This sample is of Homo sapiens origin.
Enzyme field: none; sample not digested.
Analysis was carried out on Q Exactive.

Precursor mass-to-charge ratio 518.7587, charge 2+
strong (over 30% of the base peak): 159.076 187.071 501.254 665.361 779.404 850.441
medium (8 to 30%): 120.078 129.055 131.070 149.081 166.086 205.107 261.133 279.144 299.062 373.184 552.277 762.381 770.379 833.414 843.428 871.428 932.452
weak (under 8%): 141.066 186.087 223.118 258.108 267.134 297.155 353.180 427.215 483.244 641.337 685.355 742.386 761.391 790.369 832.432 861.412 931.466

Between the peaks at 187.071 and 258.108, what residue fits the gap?
The gap equals 71.037 and corresponds to alanine (A), which has a residue mass of 71.037.

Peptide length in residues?
Residue count: 9.

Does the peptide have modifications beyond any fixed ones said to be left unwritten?
Negative.

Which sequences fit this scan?
DAANLRETF (very strong)

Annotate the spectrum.
y7: 850.44
y6: 779.40
a2: 159.08
b2: 187.07
y5: 665.36
y4: 552.28
y1: 166.09
a8: 843.43
y7-NH3: 833.41
b8: 871.43
b7: 770.38
y6-NH3: 762.38
b3: 258.11
a7: 742.39
b6: 641.34
b8-H2O++: 427.22
y6-H2O: 761.39
y7-H2O: 832.43
internal AN: 186.09
y2: 267.13

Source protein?
Caspase-3 (CASP3, P42574), residues 70 to 78.

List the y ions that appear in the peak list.
y1, y2, y4, y5, y6 and y7.